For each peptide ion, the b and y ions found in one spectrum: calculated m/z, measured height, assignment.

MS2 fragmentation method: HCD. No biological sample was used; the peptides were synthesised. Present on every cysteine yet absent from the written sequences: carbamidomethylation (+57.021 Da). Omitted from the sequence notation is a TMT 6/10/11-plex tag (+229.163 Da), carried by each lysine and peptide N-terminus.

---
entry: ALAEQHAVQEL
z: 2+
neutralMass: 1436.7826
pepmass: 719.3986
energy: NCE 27
x: [132.102,261.145,301.207,389.203,414.291,440.248,475.766,485.328,488.271,525.301,559.309,589.330,614.371,653.851,696.367,742.430,824.426,879.489,950.526,1049.594]
rel_int: [4.0,2.0,2.0,17.0,2.0,31.0,78.0,2.0,5.0,74.0,3.0,85.0,9.0,100.0,6.0,12.0,2.0,9.0,10.0,13.0]
ann: ["y1","y2","b1","y3","b2","b6++","b7++","b3","y4","b8++","y5","b9++","b4","b10++","y6","b5","y7","b6","b7","b8"]

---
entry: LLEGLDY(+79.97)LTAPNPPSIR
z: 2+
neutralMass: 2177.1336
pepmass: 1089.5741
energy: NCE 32
x: [175.119,288.203,343.254,375.235,456.338,472.288,569.341,585.381,642.402,683.383,755.486,780.436,851.473,870.513,952.521,1065.605,1113.543,1226.627,1308.635,1327.675,1398.712,1423.662,1495.765,1536.746,1593.767,1609.808,1722.810,1835.894]
rel_int: [28.0,6.0,67.0,3.0,47.0,9.0,100.0,65.0,19.0,4.0,18.0,72.0,23.0,43.0,17.0,8.0,10.0,11.0,21.0,8.0,16.0,8.0,2.0,4.0,17.0,12.0,5.0,6.0]
ann: ["y1","y2","b1","y3","b2","y4","y5","b3","b4","y6","b5","y7","y8","b6","y9","y10","b7","b8","y11","b9","b10","y12","b11","y13","y14","b12","y15","y16"]

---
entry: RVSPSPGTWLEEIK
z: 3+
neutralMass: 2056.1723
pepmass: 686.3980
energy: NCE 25
x: [245.184,286.690,374.226,376.276,378.732,427.258,430.768,455.769,485.340,489.360,506.293,523.808,572.372,599.333,618.402,651.369,655.875,720.396,743.411,747.445,756.457,784.917,841.459,860.529,910.531,1011.578,1046.608,1197.658,1204.677,1301.730,1310.742]
rel_int: [3.0,2.0,2.0,59.0,6.0,2.0,5.0,3.0,2.0,39.0,21.0,5.0,3.0,62.0,50.0,25.0,100.0,72.0,2.0,92.0,12.0,65.0,31.0,38.0,4.0,14.0,7.0,11.0,2.0,3.0,5.0]
ann: ["y2++","b3++","y4++","y1","b5++","b6++","y5++","b7++","b2","y2","b8++","y6++","b3","b9++","y3","y9++","b10++","b11++","y11++","y4","b5","b12++","b13++","y5","b7","b8","y6","b9","y8","y9","b10"]

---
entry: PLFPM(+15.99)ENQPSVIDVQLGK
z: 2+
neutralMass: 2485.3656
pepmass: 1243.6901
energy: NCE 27
x: [376.276,433.297,440.307,546.381,587.375,674.440,773.508,888.535,950.506,960.506,1001.619,1024.040,1074.549,1202.608,1284.772,1713.872,1900.005]
rel_int: [11.5,26.9,30.8,15.4,100.0,11.5,42.3,15.4,11.5,7.7,7.7,3.8,3.8,23.1,26.9,7.7,7.7]
ann: ["y1","y2","b2","y3","b3","y4","y5","y6","y15++","b6","y7","y16++","b7","b8","y10","b13","y15"]

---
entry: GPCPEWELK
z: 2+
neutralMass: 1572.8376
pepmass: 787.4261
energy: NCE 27
x: [287.192,376.276,384.244,489.360,515.792,544.275,595.807,618.402,644.334,770.370,804.482,956.450,1030.577,1085.492,1198.576,1287.661]
rel_int: [73.0,100.0,7.0,81.0,9.0,65.0,4.0,28.0,38.0,52.0,53.0,16.0,47.0,38.0,19.0,20.0]
ann: ["b1","y1","b2","y2","y6++","b3","y7++","y3","y8++","b5","y4","b6","y6","b7","b8","y8"]

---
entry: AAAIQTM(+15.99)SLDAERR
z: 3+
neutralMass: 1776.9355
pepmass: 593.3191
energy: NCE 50
x: [166.114,175.119,266.154,301.207,323.667,331.220,372.244,380.209,423.725,443.282,531.300,556.366,684.424]
rel_int: [11.0,37.0,18.0,19.0,1.0,4.0,52.0,3.0,1.0,100.0,4.0,29.0,7.0]
ann: ["y2++","y1","y4++","b1","y5++","y2","b2","y6++","y7++","b3","y4","b4","b5"]

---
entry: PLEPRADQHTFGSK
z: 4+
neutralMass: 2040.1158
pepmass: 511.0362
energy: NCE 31
x: [334.202,376.276,384.726,411.755,425.233,440.307,453.256,458.916,459.247,463.308,491.598,504.787,507.939,517.285,520.329,526.946,555.956,568.817,569.350,637.346,667.398,687.870,688.368,768.445,1136.626]
rel_int: [3.0,19.0,3.0,1.0,35.0,8.0,25.0,41.0,26.0,20.0,38.0,65.0,3.0,6.0,100.0,5.0,2.0,62.0,98.0,45.0,77.0,7.0,8.0,19.0,2.0]
ann: ["y4++","y1","y5++","b5++","b9+++","b2","y6++","b10+++","y10+++","y2","y11+++","b7++","b11+++","y7++","y3","b12+++","b13+++","b8++","b3","b9++","y4","b10++","y10++","y5","b8"]

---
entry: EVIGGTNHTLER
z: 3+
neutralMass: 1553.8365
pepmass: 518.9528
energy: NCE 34
x: [175.119,304.162,328.180,359.213,385.201,417.246,435.725,458.281,464.236,492.746,518.293,519.282,549.289,569.806,571.365,628.387,655.352,685.408,690.870,769.395,786.456,900.499,984.486]
rel_int: [13.0,3.0,13.0,7.0,5.0,11.0,2.0,21.0,3.0,3.0,33.0,100.0,1.0,4.0,10.0,6.0,10.0,9.0,2.0,4.0,5.0,9.0,3.0]
ann: ["y1","y2","y5++","b1","y6++","y3","y7++","b2","y8++","y9++","y4","b8++","y10++","b9++","b3","b4","y5","b5","b11++","y6","b6","b7","y9"]

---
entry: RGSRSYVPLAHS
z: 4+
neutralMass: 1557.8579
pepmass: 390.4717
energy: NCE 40
x: [106.050,193.639,229.480,243.109,258.491,262.645,312.845,314.146,343.717,345.868,378.219,386.271,387.233,415.914,427.230,468.764,518.298,524.283,530.325,566.825,623.367,936.521]
rel_int: [5.0,2.0,14.0,25.0,26.0,2.0,37.0,7.0,6.0,50.0,100.0,2.0,8.0,6.0,3.0,55.0,91.0,4.0,1.0,24.0,11.0,2.0]
ann: ["y1","b1++","b4+++","y2","b5+++","y5++","b6+++","y3","b4++","b7+++","b8+++","b1","b5++","b9+++","y4","b6++","b7++","y5","b3","b8++","b9++","b6"]

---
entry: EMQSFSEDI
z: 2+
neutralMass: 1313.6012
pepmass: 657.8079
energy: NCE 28
x: [132.102,247.129,359.213,376.171,463.203,490.253,618.312,705.344,852.412,939.444,1068.487,1183.514]
rel_int: [25.0,72.0,8.0,5.0,9.0,12.0,59.0,73.0,100.0,44.0,59.0,50.0]
ann: ["y1","y2","b1","y3","y4","b2","b3","b4","b5","b6","b7","b8"]

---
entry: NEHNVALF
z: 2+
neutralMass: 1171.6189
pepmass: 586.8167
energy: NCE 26
x: [166.086,279.170,362.682,412.217,447.735,473.256,504.277,610.315,724.358,823.426,894.463]
rel_int: [1.0,3.0,40.0,52.0,100.0,2.0,17.0,6.0,4.0,5.0,6.0]
ann: ["y1","y2","b4++","b5++","b6++","b2","b7++","b3","b4","b5","b6"]